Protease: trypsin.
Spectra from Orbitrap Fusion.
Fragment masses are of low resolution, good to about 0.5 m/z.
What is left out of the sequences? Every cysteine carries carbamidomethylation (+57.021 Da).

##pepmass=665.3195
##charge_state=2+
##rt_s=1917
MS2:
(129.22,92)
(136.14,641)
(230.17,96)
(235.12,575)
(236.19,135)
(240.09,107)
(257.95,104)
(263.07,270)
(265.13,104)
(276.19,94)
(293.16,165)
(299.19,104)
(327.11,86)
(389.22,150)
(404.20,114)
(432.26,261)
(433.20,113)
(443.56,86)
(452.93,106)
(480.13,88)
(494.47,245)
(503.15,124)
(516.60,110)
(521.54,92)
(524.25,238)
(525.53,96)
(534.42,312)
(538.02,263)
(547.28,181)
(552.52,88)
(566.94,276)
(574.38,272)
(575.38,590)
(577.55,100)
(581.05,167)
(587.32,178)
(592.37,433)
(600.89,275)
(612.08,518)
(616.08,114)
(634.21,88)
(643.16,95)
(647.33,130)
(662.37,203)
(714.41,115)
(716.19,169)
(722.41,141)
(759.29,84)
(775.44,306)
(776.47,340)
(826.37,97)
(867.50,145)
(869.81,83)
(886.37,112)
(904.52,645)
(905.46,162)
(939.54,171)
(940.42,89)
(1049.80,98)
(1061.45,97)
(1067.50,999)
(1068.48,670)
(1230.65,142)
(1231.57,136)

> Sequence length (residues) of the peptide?
It has 10 residues.

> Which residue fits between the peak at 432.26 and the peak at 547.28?
The step is 115.02; aspartate (D) has residue mass 115.03 and matches it.

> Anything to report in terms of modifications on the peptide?
No, nothing to report.

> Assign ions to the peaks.
432.26  y3
547.28  y4
662.37  y5
775.44  y6
904.52  y7
452.93  y7++
1067.50  y8
534.42  y8++
1230.65  y9
616.08  y9++
263.07  b2
592.37  b9++
235.12  a2
136.14  Imm-Y
905.46  y7 13C
1068.48  y8 13C
1231.57  y9 13C

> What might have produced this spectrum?
VYYELDDERK
Certainty: 99%

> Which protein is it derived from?
2-oxoglutarate dehydrogenase, mitochondrial (At3g55410, F4IWV2), residues 901 to 910; the same sequence is also encoded elsewhere (other genes: 2).

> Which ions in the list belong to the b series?
b2 and b9.

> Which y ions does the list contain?
y3, y4, y5, y6, y7, y8 and y9.

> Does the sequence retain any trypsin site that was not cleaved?
Missed sites: 1, after R9.